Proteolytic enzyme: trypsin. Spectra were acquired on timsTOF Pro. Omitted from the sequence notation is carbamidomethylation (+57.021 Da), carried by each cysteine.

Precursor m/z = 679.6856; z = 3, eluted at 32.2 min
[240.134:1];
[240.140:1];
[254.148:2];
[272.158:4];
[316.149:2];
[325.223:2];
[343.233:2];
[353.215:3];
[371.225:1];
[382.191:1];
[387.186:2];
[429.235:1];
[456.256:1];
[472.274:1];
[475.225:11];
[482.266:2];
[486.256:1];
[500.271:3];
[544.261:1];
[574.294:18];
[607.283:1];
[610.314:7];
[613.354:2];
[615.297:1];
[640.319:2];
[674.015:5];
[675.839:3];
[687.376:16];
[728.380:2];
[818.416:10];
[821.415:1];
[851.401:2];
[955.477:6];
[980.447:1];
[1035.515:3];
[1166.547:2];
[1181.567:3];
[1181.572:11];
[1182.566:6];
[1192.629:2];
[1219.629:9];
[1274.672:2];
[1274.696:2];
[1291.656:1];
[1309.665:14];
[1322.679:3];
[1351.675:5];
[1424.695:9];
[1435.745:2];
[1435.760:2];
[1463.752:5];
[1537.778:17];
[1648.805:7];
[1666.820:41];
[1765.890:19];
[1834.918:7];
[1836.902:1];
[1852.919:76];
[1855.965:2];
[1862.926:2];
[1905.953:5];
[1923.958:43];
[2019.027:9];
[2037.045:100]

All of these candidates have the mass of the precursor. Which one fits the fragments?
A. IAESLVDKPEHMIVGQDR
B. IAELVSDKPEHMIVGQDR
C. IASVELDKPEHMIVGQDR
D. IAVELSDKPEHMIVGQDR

C fits best. Count the b and y ions that match: 17 for A, 17 for B, 23 for C and 17 for D.

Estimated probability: 99%
Fragment annotation: 254.148 -> b(3)-H2O | 272.158 -> b(3) | 316.149 -> internal-SVE | 343.233 -> a(4) | 353.215 -> b(4)-H2O | 371.225 -> b(4) | 382.191 -> internal-HMI | 387.186 -> internal-ASVE | 429.235 -> internal-SVEL | 472.274 -> a(5) | 475.225 -> y(4) | 486.256 -> internal-ELDK | 500.271 -> b(5) | 574.294 -> y(5) | 610.314 -> b(11) 2+ | 613.354 -> b(6) | 674.015 -> prec-NH3 3+ | 675.839 -> b(12) 2+ | 687.376 -> y(6) | 728.380 -> b(7) | 818.416 -> y(7) | 955.477 -> y(8) | 1181.572 -> y(10) | 1182.566 -> y(10) isotope | 1219.629 -> b(11) | 1291.656 -> y(11)-H2O | 1309.665 -> y(11) | 1424.695 -> y(12) | 1435.760 -> a(13) | 1463.752 -> b(13) | 1537.778 -> y(13) | 1648.805 -> y(14)-H2O | 1666.820 -> y(14) | 1765.890 -> y(15) | 1834.918 -> y(16)-H2O | 1852.919 -> y(16) | 1862.926 -> b(17) | 1905.953 -> y(17)-H2O | 1923.958 -> y(17) | 2037.045 -> prec